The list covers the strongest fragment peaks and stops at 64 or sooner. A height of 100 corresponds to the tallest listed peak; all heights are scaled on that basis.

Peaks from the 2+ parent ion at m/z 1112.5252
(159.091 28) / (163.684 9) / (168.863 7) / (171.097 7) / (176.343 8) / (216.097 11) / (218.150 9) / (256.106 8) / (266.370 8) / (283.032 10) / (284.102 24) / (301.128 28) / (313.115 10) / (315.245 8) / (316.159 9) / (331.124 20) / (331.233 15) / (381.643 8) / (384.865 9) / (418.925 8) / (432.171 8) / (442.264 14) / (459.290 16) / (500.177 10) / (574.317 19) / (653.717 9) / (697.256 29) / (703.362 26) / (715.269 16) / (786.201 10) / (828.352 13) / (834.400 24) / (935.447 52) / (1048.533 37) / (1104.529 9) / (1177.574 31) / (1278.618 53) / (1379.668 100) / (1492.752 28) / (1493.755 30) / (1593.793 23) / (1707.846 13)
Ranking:
1. WNTDNTLTTEITMEDQLAK | 99%
Modifications: none
Formula: C94H150N24O36S
Calculated monoisotopic mass: 2223.0365 Da
Share of listed intensity explained: 81%
Backbone bonds with an ion: 15 of 18
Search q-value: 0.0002
Protein match: Non-selective voltage-gated ion channel VDAC3 (vdac3, A0A671YLA6)
Location: 116-134
Observed mass: 2223.036 Da
Peak identities: 1379.668 = y12; 1278.618 = y11; 935.447 = y8; 1048.533 = y9; 1177.574 = y10; 1493.755 = y13 M+1; 159.091 = W immonium; 301.128 = b2; 1492.752 = y13; 703.362 = y6; 834.400 = y7; 284.102 = b2-NH3; 1593.793 = y14; 331.124 = int(NTD); 574.317 = y5; 715.269 = b6-NH3; 459.290 = y4; 331.233 = y3; 442.264 = y4-NH3; 828.352 = b7-NH3; 1707.846 = y15; 216.097 = int(NT); 313.115 = int(NTD-H2O); 500.177 = b4-NH3; 218.150 = y2; 432.171 = int(TDNT)

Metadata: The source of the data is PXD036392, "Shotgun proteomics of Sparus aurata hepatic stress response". Source species: Sparus aurata. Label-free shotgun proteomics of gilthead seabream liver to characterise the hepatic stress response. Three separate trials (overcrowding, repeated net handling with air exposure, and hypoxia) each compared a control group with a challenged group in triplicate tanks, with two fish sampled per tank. Sample details: material: liver; trial: net handling; time: 45 days. The digesting enzyme was trypsin. MS/MS acquired on Q Exactive.